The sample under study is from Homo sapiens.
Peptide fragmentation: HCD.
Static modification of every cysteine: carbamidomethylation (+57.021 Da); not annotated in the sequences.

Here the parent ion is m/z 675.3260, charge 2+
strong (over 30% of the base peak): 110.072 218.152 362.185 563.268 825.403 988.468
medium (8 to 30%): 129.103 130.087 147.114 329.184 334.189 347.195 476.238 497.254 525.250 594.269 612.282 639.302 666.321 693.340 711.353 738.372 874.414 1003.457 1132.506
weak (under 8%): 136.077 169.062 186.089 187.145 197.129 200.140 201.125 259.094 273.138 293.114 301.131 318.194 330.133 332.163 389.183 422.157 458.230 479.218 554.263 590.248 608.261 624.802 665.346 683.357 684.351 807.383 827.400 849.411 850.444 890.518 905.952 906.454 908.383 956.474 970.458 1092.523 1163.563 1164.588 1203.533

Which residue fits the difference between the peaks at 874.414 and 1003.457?
The residue mass of glutamate (E) is 129.043, which matches the gap of 129.043.

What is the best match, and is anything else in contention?
(-17.03)-QLHYSVYEEAK
Assignment confidence: 99%

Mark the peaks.
* 110.072 = imm(H)
* 129.103 = y1-H2O
* 130.087 = y1-NH3
* 136.077 = imm(Y)
* 147.114 = y1
* 197.129 = a2
* 200.140 = y2-H2O
* 201.125 = y2-NH3
* 218.152 = y2
* 259.094 = internal EE
* 273.138 = internal HY-CO
* 293.114 = internal YE
* 301.131 = internal HY
* 329.184 = y3-H2O
* 330.133 = internal EEA
* 334.189 = a3
* 347.195 = y3
* 362.185 = b3
* 422.157 = internal YEE
* 458.230 = y4-H2O
* 476.238 = y4
* 479.218 = internal SVYE
* 497.254 = a4
* 525.250 = b4
* 554.263 = y9-H2O^2+
* 563.268 = y9^2+
* 594.269 = b5-H2O
* 612.282 = b5
* 639.302 = y5
* 666.321 = precursor-H2O^2+
* 683.357 = a6
* 693.340 = b6-H2O
* 711.353 = b6
* 738.372 = y6
* 825.403 = y7
* 874.414 = b7
* 970.458 = y8-H2O
* 988.468 = y8
* 1003.457 = b8
* 1132.506 = b9
* 1203.533 = b10